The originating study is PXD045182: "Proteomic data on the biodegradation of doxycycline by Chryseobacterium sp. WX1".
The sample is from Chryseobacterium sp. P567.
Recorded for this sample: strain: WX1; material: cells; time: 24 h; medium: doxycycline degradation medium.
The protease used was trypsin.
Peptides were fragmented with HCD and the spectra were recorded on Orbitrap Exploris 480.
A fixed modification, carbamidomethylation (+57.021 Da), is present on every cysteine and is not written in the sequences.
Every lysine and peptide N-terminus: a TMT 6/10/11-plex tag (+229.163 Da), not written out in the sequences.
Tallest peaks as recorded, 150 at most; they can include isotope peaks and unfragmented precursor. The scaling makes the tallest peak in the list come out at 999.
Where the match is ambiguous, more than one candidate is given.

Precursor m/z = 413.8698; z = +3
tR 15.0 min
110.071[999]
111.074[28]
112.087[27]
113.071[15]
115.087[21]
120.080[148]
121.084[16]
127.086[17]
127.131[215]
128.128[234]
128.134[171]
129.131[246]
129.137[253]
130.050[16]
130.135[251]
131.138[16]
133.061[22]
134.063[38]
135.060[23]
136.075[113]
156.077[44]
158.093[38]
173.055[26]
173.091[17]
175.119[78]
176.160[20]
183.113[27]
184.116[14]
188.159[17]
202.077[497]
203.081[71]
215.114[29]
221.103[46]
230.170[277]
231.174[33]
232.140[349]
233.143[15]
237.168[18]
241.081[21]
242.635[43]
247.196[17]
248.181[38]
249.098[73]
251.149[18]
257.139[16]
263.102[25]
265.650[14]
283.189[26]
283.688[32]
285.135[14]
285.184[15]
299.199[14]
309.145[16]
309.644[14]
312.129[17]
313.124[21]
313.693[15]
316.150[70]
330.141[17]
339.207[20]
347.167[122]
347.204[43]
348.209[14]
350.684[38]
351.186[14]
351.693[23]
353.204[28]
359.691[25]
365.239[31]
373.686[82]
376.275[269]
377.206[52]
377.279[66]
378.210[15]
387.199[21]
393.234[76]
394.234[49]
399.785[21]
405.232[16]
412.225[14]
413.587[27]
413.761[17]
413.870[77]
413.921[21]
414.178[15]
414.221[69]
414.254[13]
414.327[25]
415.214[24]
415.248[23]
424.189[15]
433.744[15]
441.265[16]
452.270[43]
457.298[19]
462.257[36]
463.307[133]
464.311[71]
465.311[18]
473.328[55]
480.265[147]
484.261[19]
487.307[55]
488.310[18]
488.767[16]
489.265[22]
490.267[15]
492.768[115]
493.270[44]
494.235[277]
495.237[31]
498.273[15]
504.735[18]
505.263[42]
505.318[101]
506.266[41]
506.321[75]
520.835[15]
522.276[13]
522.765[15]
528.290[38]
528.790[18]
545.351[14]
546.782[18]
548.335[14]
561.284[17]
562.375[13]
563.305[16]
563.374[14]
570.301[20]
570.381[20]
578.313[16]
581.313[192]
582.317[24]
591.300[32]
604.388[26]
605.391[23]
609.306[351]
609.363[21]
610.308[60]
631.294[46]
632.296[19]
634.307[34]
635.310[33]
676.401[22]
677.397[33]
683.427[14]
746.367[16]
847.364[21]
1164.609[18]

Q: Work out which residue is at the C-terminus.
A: Arginine (R).

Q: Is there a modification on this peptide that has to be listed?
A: Negative.

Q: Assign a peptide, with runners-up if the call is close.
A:
#1 YSEHFDGR | 0.99

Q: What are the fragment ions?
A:
175.119 y(1)+
232.140 y(2)+
347.167 y(3)+
494.235 y(4)+
631.294 y(5)+
316.150 y(5)++
847.364 y(7)+
424.189 y(7)++
393.234 b(1)+
480.265 b(2)+
609.306 b(3)+
746.367 b(4)+
373.686 b(4)++
504.735 b(6)++
158.093 y(1)-NH3+
215.114 y(2)-NH3+
330.141 y(3)-NH3+
462.257 b(2)-H2O+
591.300 b(3)-H2O+
365.239 a(1)+
452.270 a(2)+
581.313 a(3)+
413.870 precursor+++
173.055 internal DG
257.139 internal HF-CO
263.102 internal FD
285.135 internal HF
414.178 internal EHF
110.071 imm(H)
112.087 imm(R-NH3)
120.080 imm(F)
136.075 imm(Y)
230.170 cleaved tag
127.131 tag reporter
128.128 tag reporter
128.134 tag reporter
129.131 tag reporter
129.137 tag reporter
130.135 tag reporter
131.138 tag reporter
111.074 imm(H) 13C
121.084 imm(F) 13C
231.174 cleaved tag 13C
233.143 y(2)+ 13C
495.237 y(4)+ 13C
582.317 a(3)+ 13C
610.308 b(3)+ 13C
632.296 y(5)+ 13C